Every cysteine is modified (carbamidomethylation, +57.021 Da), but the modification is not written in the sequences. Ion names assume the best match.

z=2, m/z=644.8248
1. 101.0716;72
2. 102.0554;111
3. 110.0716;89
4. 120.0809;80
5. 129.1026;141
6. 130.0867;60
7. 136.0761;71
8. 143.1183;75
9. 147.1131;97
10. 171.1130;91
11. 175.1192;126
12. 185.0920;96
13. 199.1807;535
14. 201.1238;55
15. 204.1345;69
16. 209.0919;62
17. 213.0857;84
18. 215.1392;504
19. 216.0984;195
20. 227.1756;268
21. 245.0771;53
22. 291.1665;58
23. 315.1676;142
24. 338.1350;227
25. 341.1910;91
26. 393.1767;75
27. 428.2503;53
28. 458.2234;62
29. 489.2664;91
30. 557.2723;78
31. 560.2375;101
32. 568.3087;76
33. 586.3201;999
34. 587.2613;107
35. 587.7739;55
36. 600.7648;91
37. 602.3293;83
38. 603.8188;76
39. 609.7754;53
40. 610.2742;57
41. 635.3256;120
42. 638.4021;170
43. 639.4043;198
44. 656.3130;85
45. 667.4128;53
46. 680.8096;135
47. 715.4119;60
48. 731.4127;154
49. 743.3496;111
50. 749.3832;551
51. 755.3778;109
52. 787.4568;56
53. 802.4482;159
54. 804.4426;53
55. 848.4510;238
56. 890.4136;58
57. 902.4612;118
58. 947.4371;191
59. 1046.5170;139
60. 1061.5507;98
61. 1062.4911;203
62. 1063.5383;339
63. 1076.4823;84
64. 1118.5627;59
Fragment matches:
175.1192,y(1) +R
656.3130,y(6)
755.3778,y(7) +V
902.4612,y(8) +F
1062.4911,y(9) +C
227.1756,b(2) +LI
199.1807,a(2)
102.0554,E immonium
110.0716,H immonium
120.0809,F immonium
Top candidate: LICFVESAGHR 99%
PTMs: only the fixed ones; Elemental formula: C56H89N17O16S; Backbone bonds with an ion: 5 of 10; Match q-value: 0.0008; Protein match: Chemotaxis protein CheA (VC_A1095, Q9KKK9); Protein positions: 643-653; Precursor neutral mass: 1287.635 Da
Probable second peptide in the scan: LLSQVYPPTSGK (2+), giving y(1) 147.1131, y(2) 204.1345, y(3) 291.1665, y(5) 489.2664, y(6) 586.3201, y(7) 749.3832, y(8) 848.4510, y(10) 1063.5383

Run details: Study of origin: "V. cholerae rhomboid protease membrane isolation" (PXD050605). The sample was prepared from Vibrio cholerae O1 biovar El Tor str. N16961. Recorded for this sample: strain: N16961; material: membrane fraction; fraction: gel band 10. Protein cleavage by trypsin. Measurements were performed with Orbitrap Fusion Lumos as the instrument.